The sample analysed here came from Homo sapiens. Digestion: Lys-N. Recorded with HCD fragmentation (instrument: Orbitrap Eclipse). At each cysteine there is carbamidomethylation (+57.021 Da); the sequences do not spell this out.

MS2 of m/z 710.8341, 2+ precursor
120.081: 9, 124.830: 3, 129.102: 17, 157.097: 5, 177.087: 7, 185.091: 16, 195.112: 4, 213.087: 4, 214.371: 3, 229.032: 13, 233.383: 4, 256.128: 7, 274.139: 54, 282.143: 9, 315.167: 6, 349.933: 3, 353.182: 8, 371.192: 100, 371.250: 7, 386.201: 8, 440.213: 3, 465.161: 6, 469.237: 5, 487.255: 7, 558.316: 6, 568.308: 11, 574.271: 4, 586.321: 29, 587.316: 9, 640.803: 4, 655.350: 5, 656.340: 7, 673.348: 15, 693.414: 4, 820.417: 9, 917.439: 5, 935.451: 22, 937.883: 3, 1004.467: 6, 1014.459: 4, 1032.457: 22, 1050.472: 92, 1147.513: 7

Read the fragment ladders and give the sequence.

The neutral mass is 1419.654 Da for the 2+ precursor at m/z 710.8341.

y series read C-terminus first; origin at water plus a proton (19.018):
y2 177.087: +158.069 = a gap (could be A + S, or G + T, in either order)
y3 274.139: +97.052 = P
y4 371.192: +97.053 = P
Step from the final y ion to the whole peptide (MH+): 1049.47 = a gap, not read here

b series, read from the N-terminus, beginning at a proton (1.007):
b(n) 315.167: +314.160 = a gap (could be K + W, in either order)
b(n) 386.201: +71.034 = A
b(n) 487.255: +101.054 = T
b(n) 586.321: +99.066 = V
b(n) 673.348: +87.027 = S
b(n) 820.417: +147.069 = F
b(n) 935.451: +115.034 = D
b(n) 1050.472: +115.021 = D
b(n) 1147.513: +97.041 = P
Delta (MH+ - H2O - last b): 255.14 = a gap, not read here

Reading, N- to C-terminus: <gap 314.160>ATVSFDDPP<gap 158.069> (unresolved stretches are given as masses).

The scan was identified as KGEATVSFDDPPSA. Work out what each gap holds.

KGE accounts for the 314.160 gap (calc. 314.159).
SA accounts for the 158.069 gap (calc. 158.069).
Peptide mass: 1419.652 Da (calculated).

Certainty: 0.99
Ion assignments:
y4: 371.192
b10: 1050.472
y3: 274.139
b6: 586.321
b9: 935.451
b10-18: 1032.457
int(PS): 185.091
b7: 673.348
b6-18: 568.308
int(PPS): 282.143
b8: 820.417
imm. F: 120.081
b4: 386.201
y4-18: 353.182
b11: 1147.513
b5: 487.255
y3-18: 256.128
y2: 177.087
int(SFDD): 465.161
b3: 315.167
b5-18: 469.237
int(PS-28): 157.097
b9-18: 917.439
b7-18: 655.350
int(DP): 213.087
int(PP): 195.112
b11(2+): 574.271